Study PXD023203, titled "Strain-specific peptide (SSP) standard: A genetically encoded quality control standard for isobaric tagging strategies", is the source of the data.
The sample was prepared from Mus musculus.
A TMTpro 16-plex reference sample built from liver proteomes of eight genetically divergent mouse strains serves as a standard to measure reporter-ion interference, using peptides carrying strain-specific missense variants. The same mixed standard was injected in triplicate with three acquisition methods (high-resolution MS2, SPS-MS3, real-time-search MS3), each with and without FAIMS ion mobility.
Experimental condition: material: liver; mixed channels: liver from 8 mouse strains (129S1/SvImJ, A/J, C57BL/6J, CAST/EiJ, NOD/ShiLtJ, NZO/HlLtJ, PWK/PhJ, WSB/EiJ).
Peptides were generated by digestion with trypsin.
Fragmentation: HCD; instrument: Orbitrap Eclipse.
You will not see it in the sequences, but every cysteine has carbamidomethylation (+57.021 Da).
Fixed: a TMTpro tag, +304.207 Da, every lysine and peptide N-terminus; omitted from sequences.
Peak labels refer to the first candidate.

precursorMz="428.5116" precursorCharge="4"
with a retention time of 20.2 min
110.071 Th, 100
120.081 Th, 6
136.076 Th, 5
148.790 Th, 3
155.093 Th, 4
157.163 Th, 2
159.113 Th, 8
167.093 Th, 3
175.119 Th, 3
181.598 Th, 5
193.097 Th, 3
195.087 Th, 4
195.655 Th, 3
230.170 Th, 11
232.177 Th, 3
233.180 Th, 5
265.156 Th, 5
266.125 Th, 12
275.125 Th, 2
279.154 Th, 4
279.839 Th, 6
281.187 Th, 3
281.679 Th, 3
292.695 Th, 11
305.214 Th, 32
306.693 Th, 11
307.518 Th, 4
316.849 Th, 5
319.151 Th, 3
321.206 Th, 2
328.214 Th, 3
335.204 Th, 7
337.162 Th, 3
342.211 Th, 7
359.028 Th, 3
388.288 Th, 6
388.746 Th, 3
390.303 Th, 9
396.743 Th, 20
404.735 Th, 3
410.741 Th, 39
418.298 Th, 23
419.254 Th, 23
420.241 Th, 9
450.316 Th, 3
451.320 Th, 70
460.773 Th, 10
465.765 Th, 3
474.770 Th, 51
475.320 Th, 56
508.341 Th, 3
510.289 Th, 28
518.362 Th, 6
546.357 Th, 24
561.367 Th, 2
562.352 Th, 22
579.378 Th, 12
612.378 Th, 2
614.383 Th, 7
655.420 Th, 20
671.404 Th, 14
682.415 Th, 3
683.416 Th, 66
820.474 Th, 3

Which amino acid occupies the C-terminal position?
K (lysine).

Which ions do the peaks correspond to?
y1 451.320
y2 579.378
b1 418.298
b2 475.320
b3 546.357
b4 683.416
b4^2 342.211
b5 820.474
b5^2 410.741
b6^2 474.770
b6^3 316.849
b7^2 510.289
y2-18 561.367
y2-17 562.352
y2-17^2 281.679
b6-18^2 465.765
a1 390.303
a3 518.362
a4 655.420
internal HQ 266.125
internal HH 275.125
internal HQA 337.162
imm. H 110.071
whole tag 305.214

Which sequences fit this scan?
LGAHHQALQK
Conf.: 99%